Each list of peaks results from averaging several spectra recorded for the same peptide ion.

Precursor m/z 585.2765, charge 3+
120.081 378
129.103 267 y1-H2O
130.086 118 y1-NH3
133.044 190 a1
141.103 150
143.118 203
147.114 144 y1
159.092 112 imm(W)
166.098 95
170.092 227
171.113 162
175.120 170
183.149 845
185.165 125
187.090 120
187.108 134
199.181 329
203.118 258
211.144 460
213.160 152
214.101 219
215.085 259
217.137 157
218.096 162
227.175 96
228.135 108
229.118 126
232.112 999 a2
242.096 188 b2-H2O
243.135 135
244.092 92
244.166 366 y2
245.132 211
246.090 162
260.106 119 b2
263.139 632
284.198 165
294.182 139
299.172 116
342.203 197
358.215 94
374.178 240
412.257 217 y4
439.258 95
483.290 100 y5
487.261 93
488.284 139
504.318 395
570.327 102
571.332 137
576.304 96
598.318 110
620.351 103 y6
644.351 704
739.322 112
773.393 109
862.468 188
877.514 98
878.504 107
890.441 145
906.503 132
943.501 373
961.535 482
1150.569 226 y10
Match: C[Carbamidomethyl]VNMVADLW[Nitro]HAPAPK, probability 0.99
Molecular formula: C76H116N22O22S2; Calculated monoisotopic mass: 1752.8076 Da; Share of listed intensity explained: 23%; Stretches of unproven order: C1-V2, N3-V5, A6-W9, P12-A13

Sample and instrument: This sample is of Escherichia coli origin. Fragmentation | HCD.